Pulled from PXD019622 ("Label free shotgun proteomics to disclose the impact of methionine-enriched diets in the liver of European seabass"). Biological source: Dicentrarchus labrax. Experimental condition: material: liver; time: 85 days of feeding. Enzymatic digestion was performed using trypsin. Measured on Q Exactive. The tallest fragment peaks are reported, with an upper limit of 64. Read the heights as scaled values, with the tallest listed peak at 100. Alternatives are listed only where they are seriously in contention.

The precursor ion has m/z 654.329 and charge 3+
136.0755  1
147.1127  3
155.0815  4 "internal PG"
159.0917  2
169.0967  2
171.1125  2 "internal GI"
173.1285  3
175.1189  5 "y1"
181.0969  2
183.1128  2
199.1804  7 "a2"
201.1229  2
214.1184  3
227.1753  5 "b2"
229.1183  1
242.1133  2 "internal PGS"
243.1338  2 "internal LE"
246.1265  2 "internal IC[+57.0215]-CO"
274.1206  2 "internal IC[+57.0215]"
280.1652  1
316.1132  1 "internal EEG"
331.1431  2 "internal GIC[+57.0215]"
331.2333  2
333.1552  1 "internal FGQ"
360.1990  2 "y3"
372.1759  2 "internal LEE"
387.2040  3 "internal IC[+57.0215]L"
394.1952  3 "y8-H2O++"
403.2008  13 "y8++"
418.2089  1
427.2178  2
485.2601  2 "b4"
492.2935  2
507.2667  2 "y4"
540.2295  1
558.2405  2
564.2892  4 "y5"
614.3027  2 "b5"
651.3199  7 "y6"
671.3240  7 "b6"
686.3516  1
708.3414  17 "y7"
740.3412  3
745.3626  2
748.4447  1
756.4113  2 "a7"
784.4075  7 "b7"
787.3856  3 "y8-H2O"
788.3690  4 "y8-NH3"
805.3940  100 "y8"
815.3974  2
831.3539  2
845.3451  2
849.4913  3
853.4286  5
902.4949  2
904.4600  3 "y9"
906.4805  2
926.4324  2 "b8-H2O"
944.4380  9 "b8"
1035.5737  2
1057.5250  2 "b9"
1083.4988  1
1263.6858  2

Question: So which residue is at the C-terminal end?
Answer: R = arginine.

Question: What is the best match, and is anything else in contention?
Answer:
#1 LLEEEGIC[+57.0215]LVPGSGFGQR 99%

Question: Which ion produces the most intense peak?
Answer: The ion y8 gives the peak at m/z 805.3940; it corresponds to the last 8 residues (PGSGFGQR), charge 1+.